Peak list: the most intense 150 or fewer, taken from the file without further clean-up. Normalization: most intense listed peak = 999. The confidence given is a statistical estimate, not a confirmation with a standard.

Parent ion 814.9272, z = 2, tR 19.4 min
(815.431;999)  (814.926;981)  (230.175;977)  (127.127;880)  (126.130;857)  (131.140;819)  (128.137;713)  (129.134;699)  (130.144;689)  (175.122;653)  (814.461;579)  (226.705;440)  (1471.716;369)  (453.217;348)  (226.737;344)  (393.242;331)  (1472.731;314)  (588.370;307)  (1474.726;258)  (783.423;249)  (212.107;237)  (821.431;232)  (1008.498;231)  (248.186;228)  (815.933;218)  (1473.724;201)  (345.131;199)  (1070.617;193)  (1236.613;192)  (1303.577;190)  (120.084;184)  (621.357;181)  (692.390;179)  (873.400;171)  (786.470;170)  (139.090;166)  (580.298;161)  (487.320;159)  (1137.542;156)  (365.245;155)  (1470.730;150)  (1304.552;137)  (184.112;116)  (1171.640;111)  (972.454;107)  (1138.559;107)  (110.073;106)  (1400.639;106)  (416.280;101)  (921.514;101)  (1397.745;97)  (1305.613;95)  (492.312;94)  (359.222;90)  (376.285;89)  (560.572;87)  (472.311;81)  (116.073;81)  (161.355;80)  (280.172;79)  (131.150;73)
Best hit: [TMT6plex]-YVEAEVEGGGFSR
Confidence: very strong, 99%
Molecular formula: C69[13C]4H110N17[15N]O24
Calculated monoisotopic mass: 1627.8045 Da
Precursor error: +21.7 ppm
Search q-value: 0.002
Matched peaks:
  175.122 y1
  580.298 y6
  1008.498 y10
  1137.542 y11
  1236.613 y12
  393.242 b1
  492.312 b2
  621.357 b3
  692.390 b4
  821.431 b5
  365.245 a1
  814.926 precursor++
  120.084 imm. F
  230.175 intact tag
  126.130 reporter
  127.127 reporter
  128.137 reporter
  129.134 reporter
  130.144 reporter
  131.140 reporter
  131.150 reporter
  815.431 precursor++ isotope
  815.933 precursor++ 2nd isotope
  1138.559 y11 isotope

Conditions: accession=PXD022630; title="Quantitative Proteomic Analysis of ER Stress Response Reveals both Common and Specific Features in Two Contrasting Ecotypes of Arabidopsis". The sample material stems from Arabidopsis thaliana. Protein cleavage by trypsin. MS instrument: Q Exactive | fragmentation: HCD.